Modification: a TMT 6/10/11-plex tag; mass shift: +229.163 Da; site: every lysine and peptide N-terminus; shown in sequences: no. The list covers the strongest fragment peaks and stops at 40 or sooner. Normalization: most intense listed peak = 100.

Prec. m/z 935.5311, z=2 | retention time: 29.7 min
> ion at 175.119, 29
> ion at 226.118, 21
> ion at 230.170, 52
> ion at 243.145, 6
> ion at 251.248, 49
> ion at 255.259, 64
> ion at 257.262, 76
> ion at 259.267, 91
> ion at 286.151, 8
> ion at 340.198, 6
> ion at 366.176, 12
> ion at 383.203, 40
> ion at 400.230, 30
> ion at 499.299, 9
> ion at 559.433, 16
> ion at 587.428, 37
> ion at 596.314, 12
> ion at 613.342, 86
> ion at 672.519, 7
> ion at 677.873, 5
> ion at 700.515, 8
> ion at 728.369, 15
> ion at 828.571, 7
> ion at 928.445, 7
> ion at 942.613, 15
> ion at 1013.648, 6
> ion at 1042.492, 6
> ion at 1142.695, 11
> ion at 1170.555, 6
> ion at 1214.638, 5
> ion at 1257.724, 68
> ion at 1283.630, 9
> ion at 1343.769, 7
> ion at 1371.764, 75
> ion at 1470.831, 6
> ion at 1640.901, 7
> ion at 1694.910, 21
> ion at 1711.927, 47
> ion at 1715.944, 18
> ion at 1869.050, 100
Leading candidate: KIQNAEDNVPQR
Reliability: 0.99
PTMs: only the fixed ones | Molecular formula: C74[13C]8H138N22[15N]2O25 | Theoretical neutral mass: 1869.0474 Da | Precursor error: +0.1 ppm | Matched intensity: 54% | Bonds covered: 10 of 11 | Order not shown by the fragments: P10-Q11
Fragment matches: 175.119 y1, 400.230 y3, 499.299 y4, 613.342 y5, 728.369 y6, 928.445 y8, 1042.492 y9, 1170.555 y10, 1283.630 y11, 587.428 b1, 700.515 b2, 828.571 b3, 942.613 b4, 1013.648 b5, 1142.695 b6, 1257.724 b7, 1371.764 b8, 1470.831 b9, 286.151 y2-NH3, 383.203 y3-NH3, 596.314 y5-NH3, 677.873 b8-NH3(2+), 559.433 a1, 672.519 a2, 1343.769 a8, 226.118 int PQ, 230.170 whole tag

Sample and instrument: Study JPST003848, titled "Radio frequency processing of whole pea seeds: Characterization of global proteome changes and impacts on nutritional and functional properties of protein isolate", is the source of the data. Derived from Lathyrus oleraceus subsp. oleraceus. Sample details: material: seed protein isolate. The proteins were cleaved with trypsin. Measured on Q Exactive.